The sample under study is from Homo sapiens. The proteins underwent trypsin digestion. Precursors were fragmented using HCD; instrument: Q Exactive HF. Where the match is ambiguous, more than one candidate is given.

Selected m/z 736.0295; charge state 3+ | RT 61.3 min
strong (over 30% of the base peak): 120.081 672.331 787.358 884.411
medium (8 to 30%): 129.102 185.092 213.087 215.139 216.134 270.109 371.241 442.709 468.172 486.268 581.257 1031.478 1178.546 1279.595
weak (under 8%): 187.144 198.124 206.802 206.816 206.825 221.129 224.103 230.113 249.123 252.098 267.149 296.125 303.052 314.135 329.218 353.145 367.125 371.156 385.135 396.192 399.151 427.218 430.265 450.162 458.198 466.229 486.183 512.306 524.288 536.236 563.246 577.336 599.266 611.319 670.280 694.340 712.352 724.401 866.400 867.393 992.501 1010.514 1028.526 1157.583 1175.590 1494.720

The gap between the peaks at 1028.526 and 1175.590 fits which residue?
The interval measures 147.064 and matches phenylalanine (F), residue mass 147.068.

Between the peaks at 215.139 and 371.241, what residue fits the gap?
Peak-to-peak difference 156.102; matches arginine (R), residue mass 156.101.

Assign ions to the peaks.
215.139 y2, 371.241 y3, 486.268 y4, 672.331 y6, 787.358 y7, 884.411 y8, 442.709 y8(2+), 1031.478 y9, 1178.546 y10, 1279.595 y11, 1494.720 y13, 270.109 b3, 385.135 b4, 486.183 b5, 599.266 b6, 712.352 b7, 1028.526 b10, 1175.590 b11, 866.400 y8-H2O, 252.098 b3-H2O, 367.125 b4-H2O, 468.172 b5-H2O, 581.257 b6-H2O, 694.340 b7-H2O, 1010.514 b10-H2O, 1157.583 b11-H2O, 185.092 internal PD-CO, 198.124 internal SK-H2O, 213.087 internal PD, 216.134 internal SK, 221.129 internal TF-CO, 249.123 internal TF, 296.125 internal PDT-H2O, 314.135 internal PDT, 329.218 internal LSK, 371.156 internal GPDT, 396.192 internal TFF, 399.151 internal PDGE, 427.218 internal PDTL, 430.265 internal LSKT, 458.198 internal GEDR, 524.288 internal KTFF, 670.280 internal PDGEDR, 120.081 immonium F

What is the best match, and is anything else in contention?
DGPDTLLSKTFFPDGEDRPV (near certain)

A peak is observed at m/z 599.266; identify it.
m/z 599.266 is due to b6, that is, the first 6 residues (DGPDTL), charge 1+.

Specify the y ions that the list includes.
y2, y3, y4, y6, y7, y8, y9, y10, y11 and y13.

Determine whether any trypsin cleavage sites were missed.
1, after K9.